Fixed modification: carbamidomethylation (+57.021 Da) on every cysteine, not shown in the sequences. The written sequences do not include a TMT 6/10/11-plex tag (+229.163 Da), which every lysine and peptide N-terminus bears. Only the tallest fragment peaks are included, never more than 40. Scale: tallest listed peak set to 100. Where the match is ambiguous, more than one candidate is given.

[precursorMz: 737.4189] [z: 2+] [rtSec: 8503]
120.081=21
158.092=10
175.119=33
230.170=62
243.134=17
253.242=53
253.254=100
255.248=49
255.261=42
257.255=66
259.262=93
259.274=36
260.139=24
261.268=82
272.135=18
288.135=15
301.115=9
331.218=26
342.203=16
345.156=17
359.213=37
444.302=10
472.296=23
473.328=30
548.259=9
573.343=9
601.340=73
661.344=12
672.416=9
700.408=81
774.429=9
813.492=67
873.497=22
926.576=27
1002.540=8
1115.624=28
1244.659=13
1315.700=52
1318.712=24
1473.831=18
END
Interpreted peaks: 158.092 -> y1-NH3 | 175.119 -> y1 | 230.170 -> intact tag | 272.135 -> y2-NH3 | 331.218 -> a1 | 342.203 -> internal-LEV | 359.213 -> b1 | 444.302 -> a2 | 472.296 -> b2 | 548.259 -> y4 | 573.343 -> a3 | 601.340 -> b3 | 661.344 -> y5 | 672.416 -> a4 | 700.408 -> b4 | 774.429 -> y6 | 813.492 -> b5 | 873.497 -> y7 | 926.576 -> b6 | 1002.540 -> y8 | 1115.624 -> y9 | 1473.831 -> p
Call: ELEVLLMQNR (0.99)
Modified residues: only the fixed ones
Intensity explained: 45%
Bonds covered: 7 of 9
Protein: 60S ribosomal protein L32 (MGAL_10B075356, A0A8B6HBC0)
Protein positions: 83-92
Residues whose order the peaks leave open: M7-N9

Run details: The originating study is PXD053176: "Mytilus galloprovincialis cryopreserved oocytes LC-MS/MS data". The sample was sourced from Mytilus galloprovincialis. Recorded for this sample: material: oocytes; multiplexed conditions: seawater control, DMSO 1.5 M, ethylene glycol 1.5 M, each cryoprotectant with flash freezing or monitored slow freezing; fraction: 4. Proteins were cut into peptides with trypsin. Source instrument: LTQ Orbitrap Elite.